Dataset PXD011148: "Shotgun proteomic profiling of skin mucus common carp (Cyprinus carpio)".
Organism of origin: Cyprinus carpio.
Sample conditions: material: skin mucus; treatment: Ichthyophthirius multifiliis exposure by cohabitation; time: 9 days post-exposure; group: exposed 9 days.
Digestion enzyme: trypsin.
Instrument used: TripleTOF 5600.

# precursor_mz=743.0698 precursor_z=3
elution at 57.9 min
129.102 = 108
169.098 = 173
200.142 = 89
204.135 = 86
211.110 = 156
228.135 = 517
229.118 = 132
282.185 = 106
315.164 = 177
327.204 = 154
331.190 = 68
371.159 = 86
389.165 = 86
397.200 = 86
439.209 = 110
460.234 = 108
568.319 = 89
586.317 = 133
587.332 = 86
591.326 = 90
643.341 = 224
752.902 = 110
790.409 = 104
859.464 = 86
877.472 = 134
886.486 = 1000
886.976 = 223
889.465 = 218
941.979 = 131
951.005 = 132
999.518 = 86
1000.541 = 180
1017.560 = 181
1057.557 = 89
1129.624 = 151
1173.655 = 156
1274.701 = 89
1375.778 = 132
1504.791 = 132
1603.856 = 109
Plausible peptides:
- LNVEPAVETTGVKVFGPGVEGK: 0.99
Modified residues: none
Precursor mass error: -0.9 ppm
Matched intensity: 79%
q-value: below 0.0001
Measured neutral mass: 2226.188 Da
Order not shown by the fragments: P5-A6, G11-V12, P17-E20, G21-K22
Fragment ions: y2 at 204.135, y6 at 586.317, y7 at 643.341, y8 at 790.409, y9 at 889.465, y10 at 1017.560, y12 at 1173.655, y12 2+ at 587.332, y13 at 1274.701, y14 at 1375.778, y15 at 1504.791, y15 2+ at 752.902, y16 at 1603.856, y18 2+ at 886.486, y19 2+ at 951.005, y20 2+ at 1000.541, y21 2+ at 1057.557, b2 at 228.135, b3 at 327.204, y1-H2O at 129.102, y3-H2O at 315.164, y6-H2O at 568.319, y18-H2O 2+ at 877.472, b2-NH3 at 211.110, a2 at 200.142, int(PA) at 169.098, int(VE) at 229.118, int(ETTG) at 389.165